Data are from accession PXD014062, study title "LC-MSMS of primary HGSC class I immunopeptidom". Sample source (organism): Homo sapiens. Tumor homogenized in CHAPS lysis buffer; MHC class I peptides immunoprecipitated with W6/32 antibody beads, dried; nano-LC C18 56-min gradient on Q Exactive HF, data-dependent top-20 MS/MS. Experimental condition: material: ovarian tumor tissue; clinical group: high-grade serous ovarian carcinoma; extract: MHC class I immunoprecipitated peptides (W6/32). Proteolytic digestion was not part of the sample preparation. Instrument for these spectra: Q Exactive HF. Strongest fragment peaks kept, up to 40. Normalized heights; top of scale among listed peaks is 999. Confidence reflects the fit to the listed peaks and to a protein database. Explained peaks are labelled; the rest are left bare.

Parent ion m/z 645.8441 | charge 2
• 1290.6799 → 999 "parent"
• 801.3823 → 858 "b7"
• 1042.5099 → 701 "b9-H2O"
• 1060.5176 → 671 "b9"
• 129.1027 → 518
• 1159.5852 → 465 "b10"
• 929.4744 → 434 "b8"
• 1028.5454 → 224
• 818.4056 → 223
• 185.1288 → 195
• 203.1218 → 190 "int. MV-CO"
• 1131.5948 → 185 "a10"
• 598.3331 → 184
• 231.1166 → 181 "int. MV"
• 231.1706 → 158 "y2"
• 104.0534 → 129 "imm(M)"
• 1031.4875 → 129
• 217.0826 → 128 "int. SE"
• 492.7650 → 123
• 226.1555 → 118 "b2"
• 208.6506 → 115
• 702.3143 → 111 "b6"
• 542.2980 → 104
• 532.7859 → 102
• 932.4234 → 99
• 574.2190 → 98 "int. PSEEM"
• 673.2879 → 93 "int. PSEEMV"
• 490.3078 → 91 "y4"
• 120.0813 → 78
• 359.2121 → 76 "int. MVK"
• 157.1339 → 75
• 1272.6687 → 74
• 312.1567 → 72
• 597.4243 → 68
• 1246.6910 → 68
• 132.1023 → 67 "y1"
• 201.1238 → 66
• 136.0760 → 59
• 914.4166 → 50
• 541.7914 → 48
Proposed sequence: KPSEEMVKMVL
Estimated confidence: secure, 99%
Alternatives: -
Mods: none
Elemental formula: C56H99N13O17S2
Mass error: +1.0 ppm
Share of listed intensity explained: 68%
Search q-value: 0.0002
Source protein: Integrator complex subunit 3 (INTS3, Q68E01)
Position in protein: 852-862
Protein's organism: Homo sapiens
Neutral mass: 1289.674 Da
Residues whose order the peaks leave open: K1-P2, S3-M6